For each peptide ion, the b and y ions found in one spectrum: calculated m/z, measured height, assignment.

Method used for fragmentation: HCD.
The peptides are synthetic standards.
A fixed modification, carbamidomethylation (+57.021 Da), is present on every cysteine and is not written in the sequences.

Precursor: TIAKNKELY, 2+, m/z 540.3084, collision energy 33
[182.081,62] [y1],[215.139,69] [b2],[286.176,7] [b3],[295.165,21] [y2],[328.708,5] [b6^2+]
[393.229,12] [b7^2+],[397.724,6] [y6^2+],[414.271,3] [b4],[433.243,38] [y7^2+],[449.771,17] [b8^2+]
[489.785,13] [y8^2+],[528.314,6] [b5],[552.303,10] [y4],[656.409,17] [b6],[666.346,23] [y5]
[785.452,19] [b7],[794.441,24] [y6],[865.478,100] [y7],[898.536,8] [b8]

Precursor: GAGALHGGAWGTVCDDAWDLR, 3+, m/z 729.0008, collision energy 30
[129.066,2] [b2],[175.119,20] [y1],[186.087,3] [b3],[288.203,58] [y2],[403.230,20] [y3]
[439.717,4] [b10^2+],[507.267,10] [b6],[525.719,10] [y8^2+],[564.289,9] [b7],[589.309,18] [y4]
[621.310,3] [b8],[660.346,25] [y5],[692.347,25] [b9],[775.373,23] [y6],[878.427,21] [b10]
[890.400,57] [y7],[935.448,18] [b11],[1036.496,22] [b12],[1050.431,100] [y8],[1135.564,11] [b13]
[1149.499,16] [y9],[1250.547,3] [y10]

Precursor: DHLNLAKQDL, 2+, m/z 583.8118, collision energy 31
[132.102,7] [y1],[253.093,100] [b2],[366.177,28] [b3],[375.187,7] [y3],[460.751,7] [b8^2+]
[480.220,16] [b4],[503.282,16] [y4],[518.265,17] [b9^2+],[574.320,13] [y5],[593.304,17] [b5]
[664.341,18] [b6],[801.446,18] [y7],[914.531,17] [y8],[920.495,6] [b8]

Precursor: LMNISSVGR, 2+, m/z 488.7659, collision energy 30
[175.119,7] [y1],[232.140,4] [y2],[245.132,20] [b2],[331.209,2] [y3],[359.175,30] [b3]
[418.241,18] [y4],[432.224,3] [y8^2+],[505.273,79] [y5],[618.357,22] [y6],[732.400,100] [y7]
[863.440,18] [y8]

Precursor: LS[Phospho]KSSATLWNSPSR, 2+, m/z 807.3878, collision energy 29
[175.119,5] [y1],[359.204,22] [y3],[446.236,22] [y4],[560.279,44] [y5],[667.347,33] [y12^2+]
[746.358,100] [y6],[859.442,44] [y7],[960.490,73] [y8],[1031.527,36] [y9],[1118.559,46] [y10]
[1205.591,91] [y11]

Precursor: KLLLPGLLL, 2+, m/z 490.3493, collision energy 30
[132.102,33] [y1],[242.186,1] [b2],[245.186,31] [y2],[311.718,1] [b6^2+],[355.270,6] [b3]
[368.260,2] [b7^2+],[468.354,20] [b4],[512.344,20] [y5],[622.429,37] [b6],[625.428,3] [y6]
[735.513,100] [b7],[848.597,31] [b8]

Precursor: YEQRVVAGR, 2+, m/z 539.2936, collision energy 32
[175.119,20] [y1],[232.140,5] [y2],[293.113,8] [b2],[303.178,9] [y3],[393.241,100] [y7^2+]
[402.246,14] [y4],[421.172,2] [b3],[457.762,3] [y8^2+],[501.314,19] [y5],[577.273,8] [b4]
[676.341,4] [b5],[775.410,10] [b6],[846.447,11] [b7],[903.468,14] [b8]

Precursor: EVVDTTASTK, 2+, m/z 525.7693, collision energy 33
[147.113,4] [y1],[229.118,23] [b2],[248.160,8] [y2],[335.193,19] [y3],[406.230,13] [y4]
[507.277,21] [y5],[608.325,48] [y6],[723.352,100] [y7],[822.420,68] [y8]

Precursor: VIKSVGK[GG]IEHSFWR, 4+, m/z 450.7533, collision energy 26
[175.119,3] [y1],[213.160,8] [b2],[361.198,4] [y2],[366.682,6] [y5^2+],[402.572,2] [b10^3+]
[406.212,4] [y8^3+],[425.219,3] [y9^3+],[428.287,2] [b4],[431.204,3] [y6^2+],[458.242,1] [y10^3+]
[487.253,2] [y11^3+],[487.746,9] [y7^2+],[508.267,26] [y3],[527.355,1] [b5],[529.951,100] [y12^3+]
[567.646,56] [y13^3+],[584.377,1] [b6],[595.299,11] [y4],[608.815,7] [y8^2+],[637.325,20] [y9^2+]
[686.860,10] [y10^2+],[730.376,57] [y11^2+],[732.358,5] [y5],[794.423,4] [y12^2+],[861.400,3] [y6]
[974.484,2] [y7]

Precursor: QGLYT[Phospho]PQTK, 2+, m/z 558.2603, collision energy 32
[147.113,30] [y1],[186.087,14] [b2],[248.160,27] [y2],[299.171,20] [b3],[376.219,6] [y3]
[409.178,12] [y6^2+],[473.272,100] [y4],[654.286,13] [y5],[817.349,20] [y6],[930.433,6] [y7]
[987.455,10] [y8]

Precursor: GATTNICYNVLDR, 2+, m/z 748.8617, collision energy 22
[175.119,6] [y1],[230.114,8] [b3],[290.146,15] [y2],[331.161,5] [b4],[403.230,22] [y3]
[445.204,9] [b5],[502.298,7] [y4],[526.763,2] [y8^2+],[558.288,26] [b6],[583.785,4] [y9^2+]
[616.341,18] [y5],[634.309,18] [y10^2+],[684.832,20] [y11^2+],[718.319,9] [b7],[720.351,2] [y12^2+]
[779.405,26] [y6],[881.382,4] [b8],[939.435,100] [y7],[995.425,2] [b9],[1052.519,29] [y8]
[1094.494,5] [b10],[1166.562,22] [y9],[1207.578,3] [b11],[1267.610,6] [y10],[1322.604,2] [b12]

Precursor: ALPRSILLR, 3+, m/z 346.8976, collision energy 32
[175.119,25] [y1],[185.128,5] [b2],[288.203,6] [y2],[379.256,6] [y6^2+],[401.287,9] [y3]
[427.782,100] [y7^2+],[432.787,3] [b8^2+],[514.371,4] [y4],[601.403,18] [y5]